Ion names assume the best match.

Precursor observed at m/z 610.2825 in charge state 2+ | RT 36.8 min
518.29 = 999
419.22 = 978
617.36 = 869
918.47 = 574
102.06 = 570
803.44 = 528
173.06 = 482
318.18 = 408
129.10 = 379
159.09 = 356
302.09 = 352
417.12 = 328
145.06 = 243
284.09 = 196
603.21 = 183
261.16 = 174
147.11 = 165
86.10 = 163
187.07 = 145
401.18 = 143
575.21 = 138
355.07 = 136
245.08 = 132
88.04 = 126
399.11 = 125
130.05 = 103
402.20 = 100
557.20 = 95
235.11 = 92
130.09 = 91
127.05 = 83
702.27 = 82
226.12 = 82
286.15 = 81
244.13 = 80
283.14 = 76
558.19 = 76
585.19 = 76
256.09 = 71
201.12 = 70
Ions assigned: 147.11 y1 +K, 261.16 y2 +N, 318.18 y3 +G, 419.22 y4 +T, 518.29 y5 +V, 617.36 y6 +V, 803.44 y7 +W, 918.47 y8 +D, 173.06 b2 +DG, 302.09 b3 +E, 417.12 b4 +D, 603.21 b5 +W, 702.27 b6 +V, 129.10 y1-18, 130.09 y1-17, 244.13 y2-17, 402.20 y4-17, 284.09 b3-18, 399.11 b4-18, 585.19 b5-18, 88.04 a1, 145.06 a2, 575.21 a5, 187.07 int GE, 201.12 int VT, 245.08 int ED, 286.15 int WV, 401.18 int DWV, 102.06 immonium E, 159.09 immonium W
Peptide: DGEDWVVTGNK, near certain
Monoisotopic mass: 1218.5517 Da; Error: -1.0 ppm; Matched intensity: 90%; Observed mass: 1218.550 Da

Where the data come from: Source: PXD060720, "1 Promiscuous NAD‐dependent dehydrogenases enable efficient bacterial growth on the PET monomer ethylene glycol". Organism of origin: Paracoccus denitrificans SD1. Sample conditions: material: cells. Digestion: trypsin. The peptide ions were fragmented by HCD; the mass spectrometer was Orbitrap Exploris 480.